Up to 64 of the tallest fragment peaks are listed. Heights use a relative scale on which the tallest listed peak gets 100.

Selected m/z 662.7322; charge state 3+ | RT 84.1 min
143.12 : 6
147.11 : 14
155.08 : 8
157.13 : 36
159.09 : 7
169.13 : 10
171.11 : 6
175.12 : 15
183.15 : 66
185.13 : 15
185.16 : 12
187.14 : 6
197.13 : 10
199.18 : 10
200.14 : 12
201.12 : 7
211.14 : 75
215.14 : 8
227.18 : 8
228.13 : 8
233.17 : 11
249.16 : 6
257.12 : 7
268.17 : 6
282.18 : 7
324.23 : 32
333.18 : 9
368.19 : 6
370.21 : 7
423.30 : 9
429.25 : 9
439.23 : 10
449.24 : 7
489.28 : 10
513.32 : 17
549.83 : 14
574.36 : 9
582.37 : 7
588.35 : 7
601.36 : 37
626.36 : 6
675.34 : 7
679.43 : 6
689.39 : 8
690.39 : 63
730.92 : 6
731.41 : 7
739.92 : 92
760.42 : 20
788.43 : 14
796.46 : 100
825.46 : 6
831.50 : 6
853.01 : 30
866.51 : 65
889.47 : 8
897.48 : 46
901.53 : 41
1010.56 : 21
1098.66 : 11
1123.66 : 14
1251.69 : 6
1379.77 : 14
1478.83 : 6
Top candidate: ALPLIVGAQLIHADKLGEK 0.99
Modified residues: none | Monoisotopic mass: 1985.1673 Da | Precursor error: +3.7 ppm | Cleavages seen: 14 of 18 | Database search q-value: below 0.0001 | Observed mass: 1985.175 Da | Order not fixed by the main ion series: A1-L2, G7-A8, K15-L16, G17-E18
What each peak is:
147.11: y1
333.18: y3
574.36: y5
689.39: y6
760.42: y7
897.48: y8
449.24: y8^2
1010.56: y9
1123.66: y10
626.36: y11^2
1379.77: y13
690.39: y13^2
1478.83: y14
739.92: y14^2
796.46: y15^2
853.01: y16^2
901.53: y17^2
601.36: y17^3
185.13: b2
282.18: b3
730.92: y14-H2O^2
731.41: y14-NH3^2
157.13: a2
143.12: LG-CO internal
171.11: LG internal
183.15: LP-CO internal
199.18: LI-CO internal
211.14: LP internal
227.18: LI internal
228.13: VGA internal
257.12: GAQ internal
324.23: LPL internal
370.21: GAQL internal
423.30: PLIV internal

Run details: The sample under study is from Homo sapiens. Sample conditions: material: anti-Flag immunoprecipitate from whole-cell lysate; extract: Flag affinity pull-down, SDS-PAGE gel bands. Proteins were subjected to digestion with trypsin. These are HCD spectra acquired on Q Exactive HF.